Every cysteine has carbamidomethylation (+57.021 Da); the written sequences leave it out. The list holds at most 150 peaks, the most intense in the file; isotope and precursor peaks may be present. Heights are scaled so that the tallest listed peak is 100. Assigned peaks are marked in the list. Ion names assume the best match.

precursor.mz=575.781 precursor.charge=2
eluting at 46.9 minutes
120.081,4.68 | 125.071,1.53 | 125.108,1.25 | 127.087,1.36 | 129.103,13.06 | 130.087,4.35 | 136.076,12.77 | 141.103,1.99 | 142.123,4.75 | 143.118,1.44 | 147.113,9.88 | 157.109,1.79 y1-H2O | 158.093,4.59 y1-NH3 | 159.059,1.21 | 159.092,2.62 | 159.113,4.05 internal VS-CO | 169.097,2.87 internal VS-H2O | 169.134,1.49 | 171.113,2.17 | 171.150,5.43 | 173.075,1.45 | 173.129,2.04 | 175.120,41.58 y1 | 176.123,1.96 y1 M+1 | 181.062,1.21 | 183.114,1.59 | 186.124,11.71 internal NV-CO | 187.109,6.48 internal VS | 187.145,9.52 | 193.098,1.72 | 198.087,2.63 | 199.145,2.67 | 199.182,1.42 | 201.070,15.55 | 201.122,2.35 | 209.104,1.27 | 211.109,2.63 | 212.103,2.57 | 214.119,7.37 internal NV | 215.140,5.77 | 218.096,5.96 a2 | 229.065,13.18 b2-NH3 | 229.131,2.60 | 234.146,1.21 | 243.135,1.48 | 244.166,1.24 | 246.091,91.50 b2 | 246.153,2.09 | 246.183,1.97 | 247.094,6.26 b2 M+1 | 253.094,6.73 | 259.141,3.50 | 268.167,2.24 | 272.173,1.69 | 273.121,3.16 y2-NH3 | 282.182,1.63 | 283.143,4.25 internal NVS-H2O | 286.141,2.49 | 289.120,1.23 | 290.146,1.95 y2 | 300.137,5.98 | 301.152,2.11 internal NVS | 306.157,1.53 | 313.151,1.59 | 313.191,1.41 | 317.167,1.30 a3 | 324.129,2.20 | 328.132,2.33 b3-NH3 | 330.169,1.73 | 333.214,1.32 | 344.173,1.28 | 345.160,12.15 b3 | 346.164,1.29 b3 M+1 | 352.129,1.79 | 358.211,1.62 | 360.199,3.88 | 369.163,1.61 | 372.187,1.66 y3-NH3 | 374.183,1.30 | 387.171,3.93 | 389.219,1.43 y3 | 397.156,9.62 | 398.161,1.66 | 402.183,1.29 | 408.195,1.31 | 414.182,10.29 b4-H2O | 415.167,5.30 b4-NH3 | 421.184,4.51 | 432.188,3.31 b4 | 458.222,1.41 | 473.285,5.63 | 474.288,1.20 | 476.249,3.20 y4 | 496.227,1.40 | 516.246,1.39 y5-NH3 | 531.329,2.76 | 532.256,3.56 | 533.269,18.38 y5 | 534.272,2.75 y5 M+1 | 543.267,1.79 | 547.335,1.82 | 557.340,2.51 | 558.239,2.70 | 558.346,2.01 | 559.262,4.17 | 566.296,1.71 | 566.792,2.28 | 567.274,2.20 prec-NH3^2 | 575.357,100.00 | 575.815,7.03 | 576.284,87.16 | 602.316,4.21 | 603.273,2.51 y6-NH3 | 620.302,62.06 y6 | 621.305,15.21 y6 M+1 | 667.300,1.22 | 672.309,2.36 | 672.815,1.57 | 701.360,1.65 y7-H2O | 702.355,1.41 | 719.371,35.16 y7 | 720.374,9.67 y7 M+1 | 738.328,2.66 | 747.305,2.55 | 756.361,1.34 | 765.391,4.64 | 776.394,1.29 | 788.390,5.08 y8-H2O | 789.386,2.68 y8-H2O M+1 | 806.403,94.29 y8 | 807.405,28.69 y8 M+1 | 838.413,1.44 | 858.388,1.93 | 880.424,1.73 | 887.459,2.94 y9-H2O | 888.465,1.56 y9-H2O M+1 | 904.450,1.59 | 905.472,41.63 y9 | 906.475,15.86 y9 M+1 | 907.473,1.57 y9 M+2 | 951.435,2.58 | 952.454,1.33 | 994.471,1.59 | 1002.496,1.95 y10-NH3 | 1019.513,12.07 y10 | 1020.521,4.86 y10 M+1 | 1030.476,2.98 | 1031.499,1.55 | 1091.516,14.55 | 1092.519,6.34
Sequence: MNVSVSGSVDR 0.99
PTMs: none; Chemical formula: C45H79N15O18S; Monoisotopic mass: 1149.5448 Da; Backbone bonds with an ion: 10 of 10; Precursor neutral mass: 1149.547 Da; Order not fixed by the main ion series: none

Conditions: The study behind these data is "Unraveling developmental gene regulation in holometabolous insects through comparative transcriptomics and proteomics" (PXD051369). Sample from Bombyx mori. Protein digestion was performed with trypsin. Data were collected with HCD fragmentation on Orbitrap Exploris 480.